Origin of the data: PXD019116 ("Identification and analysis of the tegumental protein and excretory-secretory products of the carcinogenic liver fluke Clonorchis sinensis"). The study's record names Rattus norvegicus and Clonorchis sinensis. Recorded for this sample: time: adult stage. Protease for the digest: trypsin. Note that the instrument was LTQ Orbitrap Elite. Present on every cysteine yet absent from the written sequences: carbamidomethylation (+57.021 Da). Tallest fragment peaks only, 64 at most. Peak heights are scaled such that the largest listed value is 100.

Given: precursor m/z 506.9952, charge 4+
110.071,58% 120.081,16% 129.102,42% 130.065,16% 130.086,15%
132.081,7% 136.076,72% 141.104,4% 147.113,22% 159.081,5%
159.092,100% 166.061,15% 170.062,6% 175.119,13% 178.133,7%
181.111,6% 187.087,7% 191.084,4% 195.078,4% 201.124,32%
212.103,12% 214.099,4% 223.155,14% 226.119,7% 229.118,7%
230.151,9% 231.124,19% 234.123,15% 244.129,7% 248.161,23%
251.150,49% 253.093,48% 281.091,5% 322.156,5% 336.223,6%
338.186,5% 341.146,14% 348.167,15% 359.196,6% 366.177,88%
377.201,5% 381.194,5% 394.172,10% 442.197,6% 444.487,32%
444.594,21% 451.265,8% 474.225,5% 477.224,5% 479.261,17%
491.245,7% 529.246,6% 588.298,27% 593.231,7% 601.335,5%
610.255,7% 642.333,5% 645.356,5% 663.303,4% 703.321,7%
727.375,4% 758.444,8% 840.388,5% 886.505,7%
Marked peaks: {"110.071": "imm(H)", "129.102": "y1-18", "130.086": "y1-17", "136.076": "imm(Y)", "147.113": "y1", "159.092": "imm(W)", "201.124": "int(DI-28)", "212.103": "int(PN)", "223.155": "a2", "229.118": "int(DI)", "230.151": "y2-18", "244.129": "int(DK)", "248.161": "y2", "251.150": "b2", "253.093": "int(HD)", "338.186": "a3", "341.146": "int(PNE)", "348.167": "b3-18", "359.196": "y3-18", "366.177": "b3", "377.201": "y3", "442.197": "int(PNET)", "451.265": "a4", "479.261": "b4", "491.245": "y4", "529.246": "b8(2+)", "588.298": "y5", "703.321": "y6", "840.388": "y7"}
Match: LHDIYWNDKHDPNETK - confident, 99%
Theoretical neutral mass: 2023.9388 Da
Error: +6.4 ppm
Explained intensity: 71%
Bond coverage: 11 of 15
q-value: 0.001
Precursor neutral mass: 2023.952 Da
Peptide ends: one end was not made by the enzyme
Order taken from the database: L1-H2, Y5-D8